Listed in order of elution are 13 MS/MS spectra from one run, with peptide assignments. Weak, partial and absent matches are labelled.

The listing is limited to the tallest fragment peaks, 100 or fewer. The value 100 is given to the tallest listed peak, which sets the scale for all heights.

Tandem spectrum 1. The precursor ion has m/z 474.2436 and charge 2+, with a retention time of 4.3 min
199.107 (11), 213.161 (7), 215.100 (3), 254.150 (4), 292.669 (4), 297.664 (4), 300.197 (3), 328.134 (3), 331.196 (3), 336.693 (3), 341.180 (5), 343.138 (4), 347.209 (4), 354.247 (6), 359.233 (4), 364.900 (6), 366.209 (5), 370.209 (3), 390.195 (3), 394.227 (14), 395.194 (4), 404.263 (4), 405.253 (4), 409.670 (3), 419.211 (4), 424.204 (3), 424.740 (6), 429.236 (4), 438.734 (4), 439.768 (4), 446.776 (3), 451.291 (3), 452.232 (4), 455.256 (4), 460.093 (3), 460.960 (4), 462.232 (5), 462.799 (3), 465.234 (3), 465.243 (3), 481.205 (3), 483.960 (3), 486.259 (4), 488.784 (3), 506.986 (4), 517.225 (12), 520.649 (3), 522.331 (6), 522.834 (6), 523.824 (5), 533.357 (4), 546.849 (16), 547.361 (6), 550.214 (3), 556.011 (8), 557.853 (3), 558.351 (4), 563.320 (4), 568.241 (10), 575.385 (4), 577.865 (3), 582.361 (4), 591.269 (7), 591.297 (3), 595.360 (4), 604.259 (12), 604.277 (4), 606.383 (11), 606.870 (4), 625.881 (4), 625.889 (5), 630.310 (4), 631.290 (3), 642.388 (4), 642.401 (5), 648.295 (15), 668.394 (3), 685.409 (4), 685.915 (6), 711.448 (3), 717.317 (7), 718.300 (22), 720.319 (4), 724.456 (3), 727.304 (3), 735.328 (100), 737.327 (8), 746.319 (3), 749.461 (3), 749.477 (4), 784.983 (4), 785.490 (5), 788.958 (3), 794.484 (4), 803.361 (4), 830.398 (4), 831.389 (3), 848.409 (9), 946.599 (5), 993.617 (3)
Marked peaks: -
Proposed peptide: unknown

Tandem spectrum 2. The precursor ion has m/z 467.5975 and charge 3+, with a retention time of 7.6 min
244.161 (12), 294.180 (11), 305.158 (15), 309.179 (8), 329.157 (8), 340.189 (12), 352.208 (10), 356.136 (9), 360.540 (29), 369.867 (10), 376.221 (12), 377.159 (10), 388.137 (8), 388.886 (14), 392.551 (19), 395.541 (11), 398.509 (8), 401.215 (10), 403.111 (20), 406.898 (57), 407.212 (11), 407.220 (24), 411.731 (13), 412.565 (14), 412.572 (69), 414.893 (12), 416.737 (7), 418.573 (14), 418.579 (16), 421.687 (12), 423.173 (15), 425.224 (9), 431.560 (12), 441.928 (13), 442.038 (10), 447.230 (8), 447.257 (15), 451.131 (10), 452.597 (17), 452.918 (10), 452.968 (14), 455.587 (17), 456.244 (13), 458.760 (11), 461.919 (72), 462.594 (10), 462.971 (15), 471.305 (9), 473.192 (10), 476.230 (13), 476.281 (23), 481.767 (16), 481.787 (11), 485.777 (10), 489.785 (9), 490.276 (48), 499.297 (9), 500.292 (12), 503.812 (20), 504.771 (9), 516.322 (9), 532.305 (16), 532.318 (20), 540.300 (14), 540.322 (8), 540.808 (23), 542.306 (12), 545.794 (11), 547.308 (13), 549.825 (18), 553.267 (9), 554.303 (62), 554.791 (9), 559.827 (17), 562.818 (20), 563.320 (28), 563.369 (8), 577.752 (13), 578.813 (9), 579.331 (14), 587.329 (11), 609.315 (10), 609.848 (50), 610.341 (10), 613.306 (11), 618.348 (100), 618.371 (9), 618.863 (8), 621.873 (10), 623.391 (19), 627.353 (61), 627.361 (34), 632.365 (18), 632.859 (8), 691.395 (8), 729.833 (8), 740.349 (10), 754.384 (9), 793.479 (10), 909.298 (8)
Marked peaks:
ion	m/z
y(2)	294.18
b(5)^2	305.16
y(9)^3	388.89
b(7)-17^2	425.22
p-17^3	461.92
b(4)-18	476.28
b(8)-17^2	481.77
b(8)^2	490.28
internal-RTLQ	499.30
y(8)^2	504.77
b(9)-17^2	545.79
b(9)^2	554.30
b(5)	609.32
b(10)-17^2	609.85
b(10)^2	618.35
y(5)-18	618.37
y(10)^2	632.37
Proposed peptide: HVRTDRTLQKF (probable, 90%)
Precursor error: +1.6 ppm | Protein match: Thrombomodulin (Thbd, P15306)

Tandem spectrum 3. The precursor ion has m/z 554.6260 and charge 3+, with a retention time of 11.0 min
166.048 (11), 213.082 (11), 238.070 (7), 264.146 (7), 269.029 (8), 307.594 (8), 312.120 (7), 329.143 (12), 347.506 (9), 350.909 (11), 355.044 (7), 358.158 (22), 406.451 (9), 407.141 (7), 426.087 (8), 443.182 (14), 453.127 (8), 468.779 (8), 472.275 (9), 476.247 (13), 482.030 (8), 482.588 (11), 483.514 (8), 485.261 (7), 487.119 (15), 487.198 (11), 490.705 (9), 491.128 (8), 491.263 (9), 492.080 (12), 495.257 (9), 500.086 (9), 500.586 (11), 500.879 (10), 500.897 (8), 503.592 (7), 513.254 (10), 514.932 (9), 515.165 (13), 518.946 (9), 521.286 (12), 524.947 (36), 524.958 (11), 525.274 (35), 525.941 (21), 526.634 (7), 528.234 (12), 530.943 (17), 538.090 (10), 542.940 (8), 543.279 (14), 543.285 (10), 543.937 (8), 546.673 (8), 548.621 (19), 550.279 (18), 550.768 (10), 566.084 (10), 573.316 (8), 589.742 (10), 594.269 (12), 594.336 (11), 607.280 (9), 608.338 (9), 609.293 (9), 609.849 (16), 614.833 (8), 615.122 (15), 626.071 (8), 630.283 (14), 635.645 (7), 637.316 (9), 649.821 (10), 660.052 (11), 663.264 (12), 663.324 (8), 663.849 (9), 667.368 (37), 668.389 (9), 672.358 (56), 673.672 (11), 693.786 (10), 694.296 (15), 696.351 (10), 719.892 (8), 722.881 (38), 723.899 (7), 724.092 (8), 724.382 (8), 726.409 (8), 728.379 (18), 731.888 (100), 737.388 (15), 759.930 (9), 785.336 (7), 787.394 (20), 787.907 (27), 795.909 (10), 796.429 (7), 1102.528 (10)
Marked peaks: -
Proposed peptide: unidentified

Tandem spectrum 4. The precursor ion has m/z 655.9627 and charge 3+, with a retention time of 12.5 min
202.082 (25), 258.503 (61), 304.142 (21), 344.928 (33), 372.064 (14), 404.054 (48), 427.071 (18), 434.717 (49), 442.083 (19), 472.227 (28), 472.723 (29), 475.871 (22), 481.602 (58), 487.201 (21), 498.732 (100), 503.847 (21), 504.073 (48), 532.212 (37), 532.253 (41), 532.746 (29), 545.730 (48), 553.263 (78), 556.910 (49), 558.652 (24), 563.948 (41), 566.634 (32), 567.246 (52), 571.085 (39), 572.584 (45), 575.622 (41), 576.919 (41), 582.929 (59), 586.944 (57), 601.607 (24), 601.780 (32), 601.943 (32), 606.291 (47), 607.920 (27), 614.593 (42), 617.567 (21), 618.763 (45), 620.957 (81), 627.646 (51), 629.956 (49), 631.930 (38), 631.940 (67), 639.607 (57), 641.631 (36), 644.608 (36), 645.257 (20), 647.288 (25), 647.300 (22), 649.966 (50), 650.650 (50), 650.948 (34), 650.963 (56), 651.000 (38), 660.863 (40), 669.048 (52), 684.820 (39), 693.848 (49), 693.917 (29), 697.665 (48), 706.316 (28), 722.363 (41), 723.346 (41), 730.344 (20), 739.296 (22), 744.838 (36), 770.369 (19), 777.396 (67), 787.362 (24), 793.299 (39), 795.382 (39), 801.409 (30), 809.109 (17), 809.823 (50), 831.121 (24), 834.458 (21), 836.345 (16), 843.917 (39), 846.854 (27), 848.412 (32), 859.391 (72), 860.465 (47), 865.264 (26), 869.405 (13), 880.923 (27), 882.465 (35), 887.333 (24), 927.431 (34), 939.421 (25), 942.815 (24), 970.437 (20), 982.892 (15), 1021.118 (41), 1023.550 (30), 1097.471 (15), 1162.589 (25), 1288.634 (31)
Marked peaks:
ion	m/z
a(2)	202.08
y(7)^2	498.73
b(8)-17^2	545.73
b(9)^2	618.76
b(5)	647.29
p-18^3	649.97
y(5)	730.34
y(11)^2	795.38
y(6)	859.39
b(7)	970.44
Proposed peptide: NDFNRWHHEYQTRY (possible, 60%)

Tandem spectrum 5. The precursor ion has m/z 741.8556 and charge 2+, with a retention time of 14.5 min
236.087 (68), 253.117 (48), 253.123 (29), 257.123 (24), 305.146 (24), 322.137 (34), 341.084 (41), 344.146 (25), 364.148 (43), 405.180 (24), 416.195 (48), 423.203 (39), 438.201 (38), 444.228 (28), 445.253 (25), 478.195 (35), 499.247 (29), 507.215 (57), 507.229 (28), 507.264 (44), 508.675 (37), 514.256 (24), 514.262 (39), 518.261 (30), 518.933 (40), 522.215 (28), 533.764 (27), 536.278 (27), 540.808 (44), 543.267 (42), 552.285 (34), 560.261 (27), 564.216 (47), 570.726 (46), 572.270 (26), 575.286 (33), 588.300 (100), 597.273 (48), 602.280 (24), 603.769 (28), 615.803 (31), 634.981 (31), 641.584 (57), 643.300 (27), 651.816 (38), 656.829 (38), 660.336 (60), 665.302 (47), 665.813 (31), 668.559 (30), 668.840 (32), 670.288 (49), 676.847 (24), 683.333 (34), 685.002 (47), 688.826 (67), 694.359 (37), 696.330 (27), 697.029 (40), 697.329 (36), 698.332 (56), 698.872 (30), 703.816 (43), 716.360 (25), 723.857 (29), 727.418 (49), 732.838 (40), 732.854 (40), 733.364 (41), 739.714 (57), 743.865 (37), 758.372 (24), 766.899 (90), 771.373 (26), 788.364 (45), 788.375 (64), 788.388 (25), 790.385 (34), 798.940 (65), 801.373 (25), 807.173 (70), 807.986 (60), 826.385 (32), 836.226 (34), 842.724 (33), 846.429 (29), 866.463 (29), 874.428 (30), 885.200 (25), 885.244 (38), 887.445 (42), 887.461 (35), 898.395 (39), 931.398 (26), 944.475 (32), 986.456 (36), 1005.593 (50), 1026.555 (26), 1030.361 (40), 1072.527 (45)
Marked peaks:
ion	m/z
y(2)	253.12
y(3)-17	364.15
y(4)	438.20
b(9)^2	444.23
b(5)-18	499.25
b(11)-18^2	514.26
y(5)-17	522.22
b(12)-17^2	543.27
b(6)	588.30
b(13)^2	615.80
b(14)-17^2	688.83
b(14)^2	697.33
p-18^2	732.85
b(8)	788.38
b(9)	887.45
b(10)	944.48
Proposed peptide: KDSVSAAEVGTGQYA (likely, 80%)

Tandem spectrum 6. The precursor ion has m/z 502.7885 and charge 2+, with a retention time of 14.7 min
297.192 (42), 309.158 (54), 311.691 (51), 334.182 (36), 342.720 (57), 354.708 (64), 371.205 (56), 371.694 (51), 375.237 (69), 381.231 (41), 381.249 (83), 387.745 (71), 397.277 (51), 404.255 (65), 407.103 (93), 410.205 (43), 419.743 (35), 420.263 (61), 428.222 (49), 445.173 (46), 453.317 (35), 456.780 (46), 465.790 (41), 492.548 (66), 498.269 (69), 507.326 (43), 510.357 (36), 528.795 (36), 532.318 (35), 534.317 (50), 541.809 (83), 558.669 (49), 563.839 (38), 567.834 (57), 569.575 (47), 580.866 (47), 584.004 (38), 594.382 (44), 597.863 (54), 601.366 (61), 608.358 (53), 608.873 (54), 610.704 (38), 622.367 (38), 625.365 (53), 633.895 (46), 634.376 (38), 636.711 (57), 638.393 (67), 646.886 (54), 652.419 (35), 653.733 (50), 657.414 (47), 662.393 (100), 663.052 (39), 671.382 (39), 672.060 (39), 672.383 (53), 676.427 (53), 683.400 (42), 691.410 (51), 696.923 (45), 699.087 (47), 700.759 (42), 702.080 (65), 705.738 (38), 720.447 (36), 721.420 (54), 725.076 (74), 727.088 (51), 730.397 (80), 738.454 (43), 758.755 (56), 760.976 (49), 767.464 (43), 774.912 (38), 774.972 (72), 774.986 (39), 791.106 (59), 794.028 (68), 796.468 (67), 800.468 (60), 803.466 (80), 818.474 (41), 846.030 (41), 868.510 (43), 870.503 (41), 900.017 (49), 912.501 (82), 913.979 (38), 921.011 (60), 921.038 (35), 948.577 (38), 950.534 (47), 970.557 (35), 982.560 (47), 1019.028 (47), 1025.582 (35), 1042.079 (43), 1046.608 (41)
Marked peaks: -
Proposed peptide: unknown

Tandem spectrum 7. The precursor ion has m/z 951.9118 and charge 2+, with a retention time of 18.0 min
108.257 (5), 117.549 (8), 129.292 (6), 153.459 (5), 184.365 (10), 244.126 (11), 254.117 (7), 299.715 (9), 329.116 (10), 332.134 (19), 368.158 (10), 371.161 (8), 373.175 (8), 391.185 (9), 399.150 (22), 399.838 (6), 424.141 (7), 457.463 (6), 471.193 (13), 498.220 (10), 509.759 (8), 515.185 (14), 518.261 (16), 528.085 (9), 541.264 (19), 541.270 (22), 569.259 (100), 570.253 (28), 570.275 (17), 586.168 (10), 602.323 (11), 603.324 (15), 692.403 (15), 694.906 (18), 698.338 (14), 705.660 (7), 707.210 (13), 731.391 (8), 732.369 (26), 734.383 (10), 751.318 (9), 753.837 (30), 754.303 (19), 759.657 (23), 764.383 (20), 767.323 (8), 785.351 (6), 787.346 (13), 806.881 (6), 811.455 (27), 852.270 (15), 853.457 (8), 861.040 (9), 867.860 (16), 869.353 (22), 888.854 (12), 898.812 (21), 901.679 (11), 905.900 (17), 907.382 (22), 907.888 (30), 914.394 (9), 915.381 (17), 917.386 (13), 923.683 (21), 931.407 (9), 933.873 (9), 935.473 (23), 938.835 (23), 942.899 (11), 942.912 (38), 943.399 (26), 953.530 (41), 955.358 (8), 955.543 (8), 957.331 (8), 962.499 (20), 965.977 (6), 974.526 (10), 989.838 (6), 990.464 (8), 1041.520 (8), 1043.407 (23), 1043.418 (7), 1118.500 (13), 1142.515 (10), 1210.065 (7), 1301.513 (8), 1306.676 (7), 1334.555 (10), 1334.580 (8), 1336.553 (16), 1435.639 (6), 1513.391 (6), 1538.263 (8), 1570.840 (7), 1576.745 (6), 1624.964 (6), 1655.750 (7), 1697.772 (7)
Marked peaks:
ion	m/z
internal-DAVS	373.18
b(4)	399.15
internal-PDDAV	498.22
a(6)	541.26
b(6)	569.26
y(5)	602.32
b(8)-18	767.32
y(15)^2	867.86
b(16)^2	907.38
y(16)-17^2	907.89
p-18^2	942.91
p-17^2	943.40
b(10)	1043.42
y(9)	1118.50
b(12)	1301.51
y(11)	1334.58
Proposed peptide: APDDAVSEEEEEDQLRA (likely, 65%)

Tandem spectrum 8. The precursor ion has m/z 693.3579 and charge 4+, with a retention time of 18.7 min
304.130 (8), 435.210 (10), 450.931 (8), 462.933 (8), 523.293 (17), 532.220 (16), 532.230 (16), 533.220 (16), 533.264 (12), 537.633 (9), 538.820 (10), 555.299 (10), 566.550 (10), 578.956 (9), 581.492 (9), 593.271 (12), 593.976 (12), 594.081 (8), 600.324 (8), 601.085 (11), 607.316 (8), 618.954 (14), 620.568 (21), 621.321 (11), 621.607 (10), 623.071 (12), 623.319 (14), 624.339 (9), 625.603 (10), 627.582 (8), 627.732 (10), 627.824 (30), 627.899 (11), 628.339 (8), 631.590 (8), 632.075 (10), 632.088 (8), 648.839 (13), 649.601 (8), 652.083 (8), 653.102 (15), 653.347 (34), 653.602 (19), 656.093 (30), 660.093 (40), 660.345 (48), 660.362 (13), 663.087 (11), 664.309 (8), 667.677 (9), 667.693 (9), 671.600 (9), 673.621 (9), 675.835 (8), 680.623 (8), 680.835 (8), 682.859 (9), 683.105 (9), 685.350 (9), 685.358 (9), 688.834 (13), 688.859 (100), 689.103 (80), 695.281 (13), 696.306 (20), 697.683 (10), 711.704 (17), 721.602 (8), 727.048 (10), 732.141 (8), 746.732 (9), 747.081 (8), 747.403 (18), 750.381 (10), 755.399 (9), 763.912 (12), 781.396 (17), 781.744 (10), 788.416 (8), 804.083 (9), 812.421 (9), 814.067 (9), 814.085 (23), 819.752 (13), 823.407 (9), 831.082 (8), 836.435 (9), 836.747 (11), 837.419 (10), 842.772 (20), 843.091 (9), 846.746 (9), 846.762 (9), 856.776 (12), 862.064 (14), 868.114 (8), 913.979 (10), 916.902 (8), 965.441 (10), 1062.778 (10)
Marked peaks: -
Proposed peptide: none found

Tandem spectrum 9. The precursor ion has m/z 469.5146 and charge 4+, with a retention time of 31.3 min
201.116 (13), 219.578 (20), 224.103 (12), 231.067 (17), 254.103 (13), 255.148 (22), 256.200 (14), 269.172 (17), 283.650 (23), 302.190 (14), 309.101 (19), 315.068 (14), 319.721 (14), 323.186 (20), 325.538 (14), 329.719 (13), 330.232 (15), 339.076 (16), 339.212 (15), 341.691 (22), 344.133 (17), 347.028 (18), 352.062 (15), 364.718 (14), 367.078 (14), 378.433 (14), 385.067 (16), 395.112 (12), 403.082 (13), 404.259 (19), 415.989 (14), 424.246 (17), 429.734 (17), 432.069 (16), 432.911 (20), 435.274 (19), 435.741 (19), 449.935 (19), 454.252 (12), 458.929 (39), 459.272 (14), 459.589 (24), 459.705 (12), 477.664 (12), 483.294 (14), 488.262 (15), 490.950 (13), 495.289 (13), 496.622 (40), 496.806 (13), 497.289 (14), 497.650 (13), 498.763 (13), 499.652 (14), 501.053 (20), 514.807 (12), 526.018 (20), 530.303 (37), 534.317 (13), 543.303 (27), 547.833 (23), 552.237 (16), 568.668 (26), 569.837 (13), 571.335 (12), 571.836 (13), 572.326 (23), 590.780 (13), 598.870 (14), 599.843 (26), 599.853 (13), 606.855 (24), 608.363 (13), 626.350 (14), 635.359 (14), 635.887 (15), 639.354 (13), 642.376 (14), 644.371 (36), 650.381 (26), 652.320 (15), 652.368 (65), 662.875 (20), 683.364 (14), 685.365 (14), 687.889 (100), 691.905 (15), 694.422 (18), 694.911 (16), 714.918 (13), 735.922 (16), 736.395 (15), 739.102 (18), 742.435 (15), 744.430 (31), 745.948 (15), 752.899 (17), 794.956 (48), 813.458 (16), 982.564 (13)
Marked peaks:
ion	m/z
y(13)^3	458.93
y(9)^2	488.26
y(14)^3	496.62
b(9)^2	514.81
y(15)^3	530.30
y(11)-18^2	599.85
b(11)^2	650.38
y(12)^2	652.37
y(13)^2	687.89
y(14)-17^2	735.92
b(13)^2	736.40
y(14)^2	744.43
y(15)^2	794.96
Proposed peptide: [Acetyl]-MLTLASKLKRDDGLKGS (probable, 90%)
Precursor error: -0.1 ppm | Protein match: NEDD8-conjugating enzyme UBE2F (Ube2f, Q9CY34)

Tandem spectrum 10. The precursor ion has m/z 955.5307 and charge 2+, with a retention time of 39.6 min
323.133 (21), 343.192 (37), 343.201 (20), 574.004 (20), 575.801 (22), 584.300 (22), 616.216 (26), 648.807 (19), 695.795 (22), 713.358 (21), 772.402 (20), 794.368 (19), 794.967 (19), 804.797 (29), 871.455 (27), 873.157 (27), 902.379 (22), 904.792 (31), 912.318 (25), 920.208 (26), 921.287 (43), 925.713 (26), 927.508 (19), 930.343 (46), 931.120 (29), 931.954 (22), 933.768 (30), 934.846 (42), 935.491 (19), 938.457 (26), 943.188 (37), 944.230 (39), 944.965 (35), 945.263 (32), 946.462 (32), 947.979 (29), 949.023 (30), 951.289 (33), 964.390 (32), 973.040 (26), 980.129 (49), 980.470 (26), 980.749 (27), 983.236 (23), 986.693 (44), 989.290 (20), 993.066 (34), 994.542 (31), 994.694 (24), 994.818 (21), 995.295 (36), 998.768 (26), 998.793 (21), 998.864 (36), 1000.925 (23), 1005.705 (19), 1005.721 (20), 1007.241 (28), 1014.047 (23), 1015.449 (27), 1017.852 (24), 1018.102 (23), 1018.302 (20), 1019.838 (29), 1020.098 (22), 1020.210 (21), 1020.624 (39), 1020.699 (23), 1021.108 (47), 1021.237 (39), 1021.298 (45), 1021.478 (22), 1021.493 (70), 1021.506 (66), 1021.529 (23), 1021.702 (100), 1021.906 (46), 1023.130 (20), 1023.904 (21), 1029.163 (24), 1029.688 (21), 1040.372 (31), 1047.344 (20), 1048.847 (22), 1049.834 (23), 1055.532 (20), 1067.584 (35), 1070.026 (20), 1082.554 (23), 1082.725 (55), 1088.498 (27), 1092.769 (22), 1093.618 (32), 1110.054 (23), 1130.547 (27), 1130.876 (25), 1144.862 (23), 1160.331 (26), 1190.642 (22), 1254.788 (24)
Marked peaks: -
Proposed peptide: unidentified

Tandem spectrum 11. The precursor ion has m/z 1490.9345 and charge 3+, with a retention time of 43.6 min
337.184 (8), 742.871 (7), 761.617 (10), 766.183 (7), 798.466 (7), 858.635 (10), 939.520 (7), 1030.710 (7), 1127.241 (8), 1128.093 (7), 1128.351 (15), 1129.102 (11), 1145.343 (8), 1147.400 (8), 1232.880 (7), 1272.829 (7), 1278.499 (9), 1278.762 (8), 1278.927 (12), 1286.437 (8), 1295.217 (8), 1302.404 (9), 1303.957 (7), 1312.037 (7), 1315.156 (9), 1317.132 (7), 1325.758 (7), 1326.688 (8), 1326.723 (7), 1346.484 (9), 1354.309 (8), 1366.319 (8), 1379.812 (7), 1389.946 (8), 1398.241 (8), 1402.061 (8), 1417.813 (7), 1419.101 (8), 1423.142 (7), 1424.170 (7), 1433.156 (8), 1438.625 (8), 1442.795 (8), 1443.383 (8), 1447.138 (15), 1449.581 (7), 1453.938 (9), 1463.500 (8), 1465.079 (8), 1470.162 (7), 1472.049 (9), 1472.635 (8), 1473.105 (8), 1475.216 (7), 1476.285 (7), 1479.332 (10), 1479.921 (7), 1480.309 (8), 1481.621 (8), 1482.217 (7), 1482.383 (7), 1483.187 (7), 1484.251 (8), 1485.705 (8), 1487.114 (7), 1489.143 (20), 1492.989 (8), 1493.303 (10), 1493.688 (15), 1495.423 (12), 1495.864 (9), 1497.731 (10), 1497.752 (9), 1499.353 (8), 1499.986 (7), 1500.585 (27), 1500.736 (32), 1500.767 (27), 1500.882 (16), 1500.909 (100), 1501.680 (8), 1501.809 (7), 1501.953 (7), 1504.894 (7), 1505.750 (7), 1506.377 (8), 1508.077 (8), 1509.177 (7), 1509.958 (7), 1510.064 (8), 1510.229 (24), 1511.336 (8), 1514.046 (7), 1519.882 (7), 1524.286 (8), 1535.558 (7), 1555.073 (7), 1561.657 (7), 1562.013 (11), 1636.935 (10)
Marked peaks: -
Proposed peptide: unidentified

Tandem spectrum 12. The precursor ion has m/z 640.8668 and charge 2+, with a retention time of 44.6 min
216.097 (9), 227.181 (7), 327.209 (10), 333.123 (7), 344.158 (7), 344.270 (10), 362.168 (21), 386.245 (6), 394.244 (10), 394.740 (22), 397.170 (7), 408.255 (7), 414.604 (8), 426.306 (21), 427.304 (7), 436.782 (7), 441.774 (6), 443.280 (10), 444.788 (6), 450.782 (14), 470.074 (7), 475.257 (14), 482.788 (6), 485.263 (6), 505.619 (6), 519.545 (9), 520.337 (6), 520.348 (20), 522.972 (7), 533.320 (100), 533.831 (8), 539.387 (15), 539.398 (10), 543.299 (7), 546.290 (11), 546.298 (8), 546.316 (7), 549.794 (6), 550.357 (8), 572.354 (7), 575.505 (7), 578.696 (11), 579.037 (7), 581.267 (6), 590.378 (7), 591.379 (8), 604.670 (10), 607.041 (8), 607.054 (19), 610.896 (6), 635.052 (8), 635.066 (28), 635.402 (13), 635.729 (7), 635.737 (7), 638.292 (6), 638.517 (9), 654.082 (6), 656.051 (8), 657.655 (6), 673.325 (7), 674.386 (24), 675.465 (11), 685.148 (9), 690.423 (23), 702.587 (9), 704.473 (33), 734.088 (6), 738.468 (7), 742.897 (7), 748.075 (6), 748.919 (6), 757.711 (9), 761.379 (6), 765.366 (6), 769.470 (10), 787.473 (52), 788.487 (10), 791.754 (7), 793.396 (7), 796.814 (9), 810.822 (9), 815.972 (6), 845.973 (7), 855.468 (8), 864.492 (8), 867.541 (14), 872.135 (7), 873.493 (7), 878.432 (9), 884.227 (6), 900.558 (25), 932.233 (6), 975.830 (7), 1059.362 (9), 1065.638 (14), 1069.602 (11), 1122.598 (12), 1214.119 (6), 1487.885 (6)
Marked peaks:
ion	m/z
b(2)	216.10
b(4)-17	397.17
y(4)	520.35
y(9)^2	533.32
y(5)	591.38
b(6)-17	673.33
y(6)	704.47
b(7)	761.38
y(7)	867.54
y(9)	1065.64
Proposed peptide: TNPTYLAKLIF (probable, 95%)
Precursor error: +1.1 ppm | Protein match: Ras GTPase-activating-like protein IQGAP1 (Iqgap1, Q9JKF1)

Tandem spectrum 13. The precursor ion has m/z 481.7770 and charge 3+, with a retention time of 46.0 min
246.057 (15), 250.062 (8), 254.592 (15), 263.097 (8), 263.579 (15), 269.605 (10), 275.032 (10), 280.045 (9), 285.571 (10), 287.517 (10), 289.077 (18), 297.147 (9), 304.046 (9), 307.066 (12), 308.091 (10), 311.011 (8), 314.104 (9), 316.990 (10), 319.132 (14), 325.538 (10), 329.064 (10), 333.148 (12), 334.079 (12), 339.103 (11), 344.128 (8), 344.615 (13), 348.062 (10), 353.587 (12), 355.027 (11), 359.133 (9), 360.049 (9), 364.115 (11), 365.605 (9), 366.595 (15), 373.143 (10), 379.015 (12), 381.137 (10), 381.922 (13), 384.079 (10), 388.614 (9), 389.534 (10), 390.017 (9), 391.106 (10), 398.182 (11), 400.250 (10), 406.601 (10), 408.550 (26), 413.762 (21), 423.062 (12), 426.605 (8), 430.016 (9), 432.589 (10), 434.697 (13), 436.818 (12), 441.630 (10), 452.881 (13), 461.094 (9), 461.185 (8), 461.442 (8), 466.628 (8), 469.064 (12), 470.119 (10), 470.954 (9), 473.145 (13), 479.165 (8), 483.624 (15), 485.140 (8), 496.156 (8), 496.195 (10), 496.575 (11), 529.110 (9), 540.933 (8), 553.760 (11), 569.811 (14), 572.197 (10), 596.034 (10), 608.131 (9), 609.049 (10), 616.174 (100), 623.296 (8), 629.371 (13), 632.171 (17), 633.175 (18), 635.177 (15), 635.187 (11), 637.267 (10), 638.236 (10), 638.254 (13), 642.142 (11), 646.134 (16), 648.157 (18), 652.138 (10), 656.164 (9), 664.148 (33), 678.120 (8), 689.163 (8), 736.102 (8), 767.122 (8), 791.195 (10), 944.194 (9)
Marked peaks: -
Proposed peptide: no peptide assigned

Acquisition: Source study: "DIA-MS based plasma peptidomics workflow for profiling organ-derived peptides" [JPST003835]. The sample was sourced from Mus musculus. Sample conditions: material: kidney; extract: endogenous peptide extract. The analysis was done without digesting the sample with a protease. The measurements were made on timsTOF HT.